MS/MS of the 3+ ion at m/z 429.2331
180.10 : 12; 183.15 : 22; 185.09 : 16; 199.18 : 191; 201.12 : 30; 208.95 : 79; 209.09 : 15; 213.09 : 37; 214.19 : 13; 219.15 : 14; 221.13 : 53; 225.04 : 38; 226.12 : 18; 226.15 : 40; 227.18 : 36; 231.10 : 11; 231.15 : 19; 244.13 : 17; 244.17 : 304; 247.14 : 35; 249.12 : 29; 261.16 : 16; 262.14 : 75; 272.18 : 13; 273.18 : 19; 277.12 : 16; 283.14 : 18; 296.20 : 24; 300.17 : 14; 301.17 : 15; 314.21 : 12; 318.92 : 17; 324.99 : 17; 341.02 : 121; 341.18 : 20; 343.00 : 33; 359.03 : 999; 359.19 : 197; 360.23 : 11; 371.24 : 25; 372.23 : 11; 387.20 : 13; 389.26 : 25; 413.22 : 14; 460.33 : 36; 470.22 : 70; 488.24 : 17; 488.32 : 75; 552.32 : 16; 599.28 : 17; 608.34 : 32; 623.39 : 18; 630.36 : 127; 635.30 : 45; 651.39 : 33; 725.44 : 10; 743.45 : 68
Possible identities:
  KLFVYFEPDK (confident, 99%)
Monoisotopic mass: 1284.6754 Da
Protein match: Translation initiation factor IF-3 (infC, Q8KAM9)
Species: Chlorobaculum tepidum
Observed mass: 1284.677 Da
Residues whose order the peaks leave open: K1-F3, D9-K10
Peaks accounted for: 180.10 y3 2+, 214.19 a2, 244.13 y2-H2O, 262.14 y2, 341.18 y3-H2O, 359.19 y3, 371.24 b3-H2O, 372.23 b3-NH3, 389.26 b3, 460.33 a4, 470.22 y4-H2O, 488.24 y4, 488.32 b4, 623.39 a5, 635.30 y5, 651.39 b5

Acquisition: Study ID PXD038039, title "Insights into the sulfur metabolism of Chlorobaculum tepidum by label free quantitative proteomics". The biological source of the sample is Chlorobaculum tepidum TLS. Experimental condition: material: whole cell lysate; time: 20 hours post incubation. The proteins had been digested by trypsin. Fragmentation used: HCD.